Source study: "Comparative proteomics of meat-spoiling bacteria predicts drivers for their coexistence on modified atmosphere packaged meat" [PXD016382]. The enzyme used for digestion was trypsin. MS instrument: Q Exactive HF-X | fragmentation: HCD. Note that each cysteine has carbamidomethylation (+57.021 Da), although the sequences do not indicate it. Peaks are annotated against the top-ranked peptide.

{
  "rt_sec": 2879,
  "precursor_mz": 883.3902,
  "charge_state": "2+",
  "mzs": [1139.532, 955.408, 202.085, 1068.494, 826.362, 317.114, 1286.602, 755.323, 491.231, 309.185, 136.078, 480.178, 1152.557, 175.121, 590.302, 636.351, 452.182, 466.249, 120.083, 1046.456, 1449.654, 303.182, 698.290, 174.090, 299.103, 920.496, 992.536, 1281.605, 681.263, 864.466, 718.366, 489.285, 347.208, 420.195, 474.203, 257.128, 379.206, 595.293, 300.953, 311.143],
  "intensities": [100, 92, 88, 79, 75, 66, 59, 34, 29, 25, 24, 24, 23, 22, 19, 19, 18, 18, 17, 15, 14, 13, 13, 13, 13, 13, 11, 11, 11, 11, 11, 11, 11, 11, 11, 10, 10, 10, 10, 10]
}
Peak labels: 175.121 y_1 | 303.182 y_2 | 466.249 y_3 | 595.293 y_4 | 755.323 y_5 | 826.362 y_6 | 955.408 y_7 | 1068.494 y_8 | 1139.532 y_9 | 1286.602 y_10 | 202.085 b_2 | 317.114 b_3 | 480.178 b_4 | 698.290 b_6 | 299.103 b_3-H2O | 681.263 b_6-NH3 | 174.090 a_2 | 452.182 a_4 | 311.143 int YF | 120.083 immonium F | 136.078 immonium Y
Best match: NSDYFALEACEYQR
Probability correct: 99%
Modifications: only the fixed ones; Molecular formula: C76H108N20O27S; Error: +13.9 ppm; Explained intensity: 75%; Bonds covered: 12 of 13; Order not shown by the fragments: N1-S2